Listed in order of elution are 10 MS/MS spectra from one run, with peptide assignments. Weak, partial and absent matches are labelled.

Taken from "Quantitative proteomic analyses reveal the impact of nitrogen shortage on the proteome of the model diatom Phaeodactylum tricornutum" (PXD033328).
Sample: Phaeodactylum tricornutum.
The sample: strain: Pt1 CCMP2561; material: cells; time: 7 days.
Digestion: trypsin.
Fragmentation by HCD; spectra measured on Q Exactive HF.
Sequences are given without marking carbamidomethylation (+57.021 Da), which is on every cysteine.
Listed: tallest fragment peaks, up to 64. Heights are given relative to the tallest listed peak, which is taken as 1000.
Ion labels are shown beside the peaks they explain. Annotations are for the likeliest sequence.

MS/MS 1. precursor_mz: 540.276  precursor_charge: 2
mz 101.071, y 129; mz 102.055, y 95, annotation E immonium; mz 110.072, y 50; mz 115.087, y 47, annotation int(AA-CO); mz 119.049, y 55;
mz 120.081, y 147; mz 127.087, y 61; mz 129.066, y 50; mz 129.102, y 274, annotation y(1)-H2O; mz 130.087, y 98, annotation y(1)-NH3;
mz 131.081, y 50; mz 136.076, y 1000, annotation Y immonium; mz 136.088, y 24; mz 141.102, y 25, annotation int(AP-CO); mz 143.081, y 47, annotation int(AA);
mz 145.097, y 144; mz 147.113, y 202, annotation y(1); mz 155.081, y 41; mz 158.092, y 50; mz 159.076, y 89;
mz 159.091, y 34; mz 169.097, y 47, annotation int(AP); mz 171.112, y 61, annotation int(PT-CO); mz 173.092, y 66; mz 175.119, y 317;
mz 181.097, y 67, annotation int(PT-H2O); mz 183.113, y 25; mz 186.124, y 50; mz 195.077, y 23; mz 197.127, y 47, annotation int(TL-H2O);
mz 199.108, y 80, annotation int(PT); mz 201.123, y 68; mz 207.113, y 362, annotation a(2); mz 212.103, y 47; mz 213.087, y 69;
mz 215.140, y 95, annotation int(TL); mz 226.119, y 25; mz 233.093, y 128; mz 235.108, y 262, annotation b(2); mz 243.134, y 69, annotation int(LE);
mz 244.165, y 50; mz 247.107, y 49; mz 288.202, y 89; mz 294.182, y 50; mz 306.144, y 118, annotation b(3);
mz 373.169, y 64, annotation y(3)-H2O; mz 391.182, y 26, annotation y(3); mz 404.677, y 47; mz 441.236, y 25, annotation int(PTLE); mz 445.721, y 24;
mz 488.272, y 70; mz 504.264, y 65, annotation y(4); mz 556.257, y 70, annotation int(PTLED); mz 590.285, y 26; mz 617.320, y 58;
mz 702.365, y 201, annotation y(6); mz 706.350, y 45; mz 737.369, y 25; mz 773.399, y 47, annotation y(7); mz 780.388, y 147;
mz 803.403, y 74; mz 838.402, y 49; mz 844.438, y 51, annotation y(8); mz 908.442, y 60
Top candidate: YAAAPTLEDK via the M+1 peak (very high)
Monoisotopic mass: 1077.5342 Da

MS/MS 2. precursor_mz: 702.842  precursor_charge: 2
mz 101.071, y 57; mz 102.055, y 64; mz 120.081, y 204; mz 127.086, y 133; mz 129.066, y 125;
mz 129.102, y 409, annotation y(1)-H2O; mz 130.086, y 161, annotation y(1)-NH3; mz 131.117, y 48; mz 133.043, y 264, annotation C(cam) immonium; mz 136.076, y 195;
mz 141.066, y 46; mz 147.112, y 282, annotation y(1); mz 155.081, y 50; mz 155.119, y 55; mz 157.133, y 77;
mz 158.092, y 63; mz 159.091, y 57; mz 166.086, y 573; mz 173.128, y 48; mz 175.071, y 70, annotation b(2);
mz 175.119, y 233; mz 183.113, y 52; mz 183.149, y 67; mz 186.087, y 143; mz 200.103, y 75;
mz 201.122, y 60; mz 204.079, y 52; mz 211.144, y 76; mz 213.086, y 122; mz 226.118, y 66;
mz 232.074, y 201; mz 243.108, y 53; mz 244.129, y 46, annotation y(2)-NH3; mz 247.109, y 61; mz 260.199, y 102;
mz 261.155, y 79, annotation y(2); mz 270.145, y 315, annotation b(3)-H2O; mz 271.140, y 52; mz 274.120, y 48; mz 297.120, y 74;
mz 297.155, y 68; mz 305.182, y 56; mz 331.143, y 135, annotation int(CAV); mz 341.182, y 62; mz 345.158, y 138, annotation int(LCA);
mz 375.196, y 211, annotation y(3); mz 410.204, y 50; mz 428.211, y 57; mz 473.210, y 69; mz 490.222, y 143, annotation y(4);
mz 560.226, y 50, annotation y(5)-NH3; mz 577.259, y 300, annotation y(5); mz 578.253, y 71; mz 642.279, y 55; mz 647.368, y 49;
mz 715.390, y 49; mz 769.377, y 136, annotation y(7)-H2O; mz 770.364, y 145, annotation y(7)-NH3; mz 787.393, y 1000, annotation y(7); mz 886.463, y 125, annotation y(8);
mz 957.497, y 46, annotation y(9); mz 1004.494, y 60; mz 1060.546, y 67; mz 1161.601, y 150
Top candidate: SSLCAVPLSN(+0.98)NNK (high); alternatively SSLCAVPLSNN(+0.98)NK (very low)
The fragments leave the site open.
Monoisotopic mass: 1403.6715 Da

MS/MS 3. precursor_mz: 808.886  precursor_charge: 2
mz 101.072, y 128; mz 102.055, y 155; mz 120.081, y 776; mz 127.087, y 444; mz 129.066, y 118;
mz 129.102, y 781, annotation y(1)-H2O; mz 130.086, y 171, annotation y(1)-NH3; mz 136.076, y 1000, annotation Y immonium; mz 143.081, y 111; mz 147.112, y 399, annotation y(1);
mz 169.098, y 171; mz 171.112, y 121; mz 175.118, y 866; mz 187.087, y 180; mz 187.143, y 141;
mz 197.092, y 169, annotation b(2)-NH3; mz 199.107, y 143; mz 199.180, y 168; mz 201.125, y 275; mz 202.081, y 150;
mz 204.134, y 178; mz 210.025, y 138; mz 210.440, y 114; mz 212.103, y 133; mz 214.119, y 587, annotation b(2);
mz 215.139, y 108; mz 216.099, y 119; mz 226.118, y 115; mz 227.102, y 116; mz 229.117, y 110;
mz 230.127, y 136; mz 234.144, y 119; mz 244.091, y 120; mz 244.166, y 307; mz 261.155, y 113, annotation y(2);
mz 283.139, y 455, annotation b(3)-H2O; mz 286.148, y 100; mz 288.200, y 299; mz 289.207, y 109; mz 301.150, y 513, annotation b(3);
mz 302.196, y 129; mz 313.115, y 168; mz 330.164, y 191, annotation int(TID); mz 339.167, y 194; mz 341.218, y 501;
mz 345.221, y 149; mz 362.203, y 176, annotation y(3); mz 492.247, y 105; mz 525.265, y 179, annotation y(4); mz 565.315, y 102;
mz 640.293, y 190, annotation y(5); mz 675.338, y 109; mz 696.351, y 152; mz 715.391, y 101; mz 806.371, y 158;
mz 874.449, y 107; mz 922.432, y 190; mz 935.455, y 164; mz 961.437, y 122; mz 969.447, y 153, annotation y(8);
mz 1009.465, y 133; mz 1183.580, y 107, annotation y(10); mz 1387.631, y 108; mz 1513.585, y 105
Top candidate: VNSMTIDTIDYTNK via the M+2 peak (very high)
Monoisotopic mass: 1613.7607 Da

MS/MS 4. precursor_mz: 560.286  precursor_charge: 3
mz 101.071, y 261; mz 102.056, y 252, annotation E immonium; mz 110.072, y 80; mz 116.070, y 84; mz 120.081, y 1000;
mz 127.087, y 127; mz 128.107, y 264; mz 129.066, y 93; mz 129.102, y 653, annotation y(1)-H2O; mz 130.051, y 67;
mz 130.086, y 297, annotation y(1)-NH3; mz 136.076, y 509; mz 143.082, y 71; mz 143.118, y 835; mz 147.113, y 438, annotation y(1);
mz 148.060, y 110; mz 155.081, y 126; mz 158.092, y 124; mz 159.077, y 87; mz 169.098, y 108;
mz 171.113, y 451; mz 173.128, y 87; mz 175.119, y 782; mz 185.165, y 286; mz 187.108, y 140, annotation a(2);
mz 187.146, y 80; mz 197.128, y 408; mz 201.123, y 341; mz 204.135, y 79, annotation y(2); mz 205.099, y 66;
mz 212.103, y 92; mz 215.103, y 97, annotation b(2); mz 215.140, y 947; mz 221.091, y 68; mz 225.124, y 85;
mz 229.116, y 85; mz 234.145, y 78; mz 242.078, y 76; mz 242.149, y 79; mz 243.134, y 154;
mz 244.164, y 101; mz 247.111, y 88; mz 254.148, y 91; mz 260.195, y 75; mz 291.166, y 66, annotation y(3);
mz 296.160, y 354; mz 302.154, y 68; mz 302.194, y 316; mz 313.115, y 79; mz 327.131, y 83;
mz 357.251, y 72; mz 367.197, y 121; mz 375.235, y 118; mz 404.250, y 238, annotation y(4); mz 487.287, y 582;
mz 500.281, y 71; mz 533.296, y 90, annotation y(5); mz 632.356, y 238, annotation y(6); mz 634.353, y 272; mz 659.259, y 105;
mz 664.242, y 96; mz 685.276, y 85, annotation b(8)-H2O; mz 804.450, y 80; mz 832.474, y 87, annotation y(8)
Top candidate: VDGSDAGTAASIVELSGK via the M+2 peak (high)
Monoisotopic mass: 1675.8265 Da

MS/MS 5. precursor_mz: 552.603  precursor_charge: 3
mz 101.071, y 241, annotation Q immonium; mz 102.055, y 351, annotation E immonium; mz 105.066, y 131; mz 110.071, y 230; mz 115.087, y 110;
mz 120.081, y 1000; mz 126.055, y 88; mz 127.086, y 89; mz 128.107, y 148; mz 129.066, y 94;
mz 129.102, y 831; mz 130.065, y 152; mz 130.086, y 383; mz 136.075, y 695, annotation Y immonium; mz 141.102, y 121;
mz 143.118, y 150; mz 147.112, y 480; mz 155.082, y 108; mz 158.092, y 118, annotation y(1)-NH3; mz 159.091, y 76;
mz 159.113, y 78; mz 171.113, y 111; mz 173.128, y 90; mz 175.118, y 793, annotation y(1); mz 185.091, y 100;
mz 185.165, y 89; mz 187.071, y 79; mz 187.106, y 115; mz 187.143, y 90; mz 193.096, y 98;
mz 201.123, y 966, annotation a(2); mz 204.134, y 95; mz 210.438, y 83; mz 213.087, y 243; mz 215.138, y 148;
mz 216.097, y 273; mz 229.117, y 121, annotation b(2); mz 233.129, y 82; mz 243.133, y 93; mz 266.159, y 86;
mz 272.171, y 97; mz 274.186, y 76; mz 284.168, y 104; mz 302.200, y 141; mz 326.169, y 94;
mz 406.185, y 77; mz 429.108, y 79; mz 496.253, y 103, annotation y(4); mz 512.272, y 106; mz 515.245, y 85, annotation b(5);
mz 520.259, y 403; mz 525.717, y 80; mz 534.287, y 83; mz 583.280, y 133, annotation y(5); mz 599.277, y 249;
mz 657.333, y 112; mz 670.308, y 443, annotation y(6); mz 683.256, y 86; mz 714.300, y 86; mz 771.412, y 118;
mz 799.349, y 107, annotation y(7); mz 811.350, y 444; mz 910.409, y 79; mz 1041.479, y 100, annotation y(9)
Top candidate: DISQAVELESSASYR via the M+1 peak (very high)
Monoisotopic mass: 1653.7846 Da

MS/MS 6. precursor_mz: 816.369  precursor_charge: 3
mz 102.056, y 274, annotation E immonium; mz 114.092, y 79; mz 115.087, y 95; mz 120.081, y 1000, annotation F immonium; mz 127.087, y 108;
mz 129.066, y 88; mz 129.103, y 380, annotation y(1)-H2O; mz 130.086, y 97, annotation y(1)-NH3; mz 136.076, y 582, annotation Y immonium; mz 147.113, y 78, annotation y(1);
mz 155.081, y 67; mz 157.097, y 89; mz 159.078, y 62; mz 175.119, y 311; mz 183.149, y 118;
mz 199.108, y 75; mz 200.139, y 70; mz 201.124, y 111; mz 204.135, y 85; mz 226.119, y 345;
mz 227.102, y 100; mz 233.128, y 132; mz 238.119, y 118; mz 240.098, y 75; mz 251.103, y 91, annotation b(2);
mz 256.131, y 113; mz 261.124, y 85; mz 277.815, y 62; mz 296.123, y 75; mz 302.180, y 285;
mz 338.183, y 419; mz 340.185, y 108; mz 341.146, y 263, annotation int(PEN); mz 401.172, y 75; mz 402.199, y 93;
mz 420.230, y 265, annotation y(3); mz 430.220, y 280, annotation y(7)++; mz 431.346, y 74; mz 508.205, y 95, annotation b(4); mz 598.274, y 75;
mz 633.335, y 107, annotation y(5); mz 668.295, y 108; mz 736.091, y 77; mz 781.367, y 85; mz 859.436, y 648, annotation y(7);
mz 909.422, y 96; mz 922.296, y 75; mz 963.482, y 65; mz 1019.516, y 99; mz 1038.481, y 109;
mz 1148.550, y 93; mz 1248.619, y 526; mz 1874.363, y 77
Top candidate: YSEQPYPSESEFAAPENVCLK via the M+2 peak (high)
Monoisotopic mass: 2444.0842 Da

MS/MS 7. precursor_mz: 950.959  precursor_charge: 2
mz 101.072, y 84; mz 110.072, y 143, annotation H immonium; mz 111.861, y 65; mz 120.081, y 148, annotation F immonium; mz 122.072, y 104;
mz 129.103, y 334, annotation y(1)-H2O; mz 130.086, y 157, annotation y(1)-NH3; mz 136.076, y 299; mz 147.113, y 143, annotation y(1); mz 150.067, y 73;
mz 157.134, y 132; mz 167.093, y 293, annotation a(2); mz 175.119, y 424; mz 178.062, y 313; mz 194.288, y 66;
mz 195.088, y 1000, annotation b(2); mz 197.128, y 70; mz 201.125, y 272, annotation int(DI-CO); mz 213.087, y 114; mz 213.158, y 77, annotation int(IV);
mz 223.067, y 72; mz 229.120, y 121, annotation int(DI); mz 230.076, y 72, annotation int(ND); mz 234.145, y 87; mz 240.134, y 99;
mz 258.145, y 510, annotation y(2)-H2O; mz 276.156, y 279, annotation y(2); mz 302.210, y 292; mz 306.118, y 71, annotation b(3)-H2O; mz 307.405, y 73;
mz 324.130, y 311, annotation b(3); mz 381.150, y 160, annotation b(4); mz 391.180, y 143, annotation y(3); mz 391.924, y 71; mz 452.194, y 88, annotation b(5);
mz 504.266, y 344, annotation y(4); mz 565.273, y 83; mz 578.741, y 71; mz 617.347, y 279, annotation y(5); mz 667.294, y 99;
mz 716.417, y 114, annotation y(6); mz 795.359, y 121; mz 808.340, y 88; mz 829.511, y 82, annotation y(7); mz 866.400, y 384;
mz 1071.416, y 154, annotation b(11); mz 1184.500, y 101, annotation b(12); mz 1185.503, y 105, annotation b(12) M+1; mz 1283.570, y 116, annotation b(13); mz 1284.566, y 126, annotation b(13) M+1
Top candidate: GHEGAGGFENDIVILDEK via the M+1 peak (very high)
Monoisotopic mass: 1898.9010 Da

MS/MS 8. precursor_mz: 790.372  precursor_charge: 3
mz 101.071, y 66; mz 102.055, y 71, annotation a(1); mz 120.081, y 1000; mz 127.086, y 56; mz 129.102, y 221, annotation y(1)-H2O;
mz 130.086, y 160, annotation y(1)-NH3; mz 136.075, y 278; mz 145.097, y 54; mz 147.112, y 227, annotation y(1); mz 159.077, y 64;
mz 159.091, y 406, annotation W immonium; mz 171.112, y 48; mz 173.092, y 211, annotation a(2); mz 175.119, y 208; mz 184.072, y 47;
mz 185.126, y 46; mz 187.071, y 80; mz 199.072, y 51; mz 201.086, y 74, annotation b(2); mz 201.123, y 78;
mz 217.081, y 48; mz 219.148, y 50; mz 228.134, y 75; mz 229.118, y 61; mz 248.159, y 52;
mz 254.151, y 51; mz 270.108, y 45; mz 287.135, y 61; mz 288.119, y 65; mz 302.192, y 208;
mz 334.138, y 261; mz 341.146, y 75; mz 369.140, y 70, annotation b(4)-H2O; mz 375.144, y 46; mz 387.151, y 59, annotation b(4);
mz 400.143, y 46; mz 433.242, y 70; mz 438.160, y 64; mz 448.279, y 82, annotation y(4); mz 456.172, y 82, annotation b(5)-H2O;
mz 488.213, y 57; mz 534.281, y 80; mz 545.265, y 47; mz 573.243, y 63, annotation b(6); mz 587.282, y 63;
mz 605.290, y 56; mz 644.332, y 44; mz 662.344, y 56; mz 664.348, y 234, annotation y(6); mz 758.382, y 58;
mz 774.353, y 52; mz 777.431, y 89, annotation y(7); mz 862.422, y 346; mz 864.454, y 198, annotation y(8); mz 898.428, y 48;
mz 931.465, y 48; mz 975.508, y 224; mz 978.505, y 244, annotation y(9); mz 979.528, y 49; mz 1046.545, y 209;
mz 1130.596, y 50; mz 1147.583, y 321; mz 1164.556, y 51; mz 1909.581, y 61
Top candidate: EAADSVVSGGSENWNSLSESTLK via the M+2 peak (high)
Monoisotopic mass: 2366.0874 Da

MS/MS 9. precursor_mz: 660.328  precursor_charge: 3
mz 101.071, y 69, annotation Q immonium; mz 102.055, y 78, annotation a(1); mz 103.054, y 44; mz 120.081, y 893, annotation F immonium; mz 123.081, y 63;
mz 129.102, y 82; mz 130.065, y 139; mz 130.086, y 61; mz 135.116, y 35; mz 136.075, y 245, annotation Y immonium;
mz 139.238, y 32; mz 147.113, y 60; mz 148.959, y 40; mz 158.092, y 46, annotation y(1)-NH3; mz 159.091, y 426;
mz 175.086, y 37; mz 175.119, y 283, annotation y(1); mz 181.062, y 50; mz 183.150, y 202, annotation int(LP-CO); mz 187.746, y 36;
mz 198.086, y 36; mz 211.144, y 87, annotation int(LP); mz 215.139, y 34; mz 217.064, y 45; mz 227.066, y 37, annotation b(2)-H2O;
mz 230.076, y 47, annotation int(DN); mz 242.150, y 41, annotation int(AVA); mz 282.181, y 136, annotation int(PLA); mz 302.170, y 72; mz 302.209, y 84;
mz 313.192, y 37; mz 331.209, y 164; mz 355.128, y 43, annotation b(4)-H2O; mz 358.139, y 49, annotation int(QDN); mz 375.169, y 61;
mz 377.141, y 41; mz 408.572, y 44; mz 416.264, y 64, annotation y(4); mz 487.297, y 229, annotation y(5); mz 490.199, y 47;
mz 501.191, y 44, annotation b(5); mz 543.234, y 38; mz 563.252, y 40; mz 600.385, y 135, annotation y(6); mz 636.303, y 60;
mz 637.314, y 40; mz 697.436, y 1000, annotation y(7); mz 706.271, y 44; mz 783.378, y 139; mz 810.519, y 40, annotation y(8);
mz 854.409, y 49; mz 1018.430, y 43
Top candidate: EDGAQYQDNFLPLAVAAR via the M+1 peak (high)
Monoisotopic mass: 1976.9592 Da

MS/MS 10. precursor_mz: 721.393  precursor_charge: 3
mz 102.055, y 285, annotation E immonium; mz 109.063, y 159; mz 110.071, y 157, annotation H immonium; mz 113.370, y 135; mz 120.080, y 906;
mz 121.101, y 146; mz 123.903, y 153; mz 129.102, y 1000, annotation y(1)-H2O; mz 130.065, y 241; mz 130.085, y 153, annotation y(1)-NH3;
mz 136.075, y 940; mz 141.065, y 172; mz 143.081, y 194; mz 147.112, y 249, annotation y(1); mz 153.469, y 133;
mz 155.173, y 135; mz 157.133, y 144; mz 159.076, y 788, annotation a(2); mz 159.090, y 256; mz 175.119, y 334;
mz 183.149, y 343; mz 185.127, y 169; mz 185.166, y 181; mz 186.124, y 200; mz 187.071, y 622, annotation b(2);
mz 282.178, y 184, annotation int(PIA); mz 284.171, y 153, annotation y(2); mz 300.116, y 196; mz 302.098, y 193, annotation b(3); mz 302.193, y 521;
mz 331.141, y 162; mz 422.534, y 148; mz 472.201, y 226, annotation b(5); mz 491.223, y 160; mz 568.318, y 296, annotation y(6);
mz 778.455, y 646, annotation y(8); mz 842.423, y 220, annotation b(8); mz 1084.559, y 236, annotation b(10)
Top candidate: DADIGKIELEIANPIAAAAHK via the M+2 peak (moderate); alternatively DADIGKIELEIAN(+0.98)PIAAAAHK via the M+1 peak (very low)
Deamidation and a 13C precursor both add about 1 Da.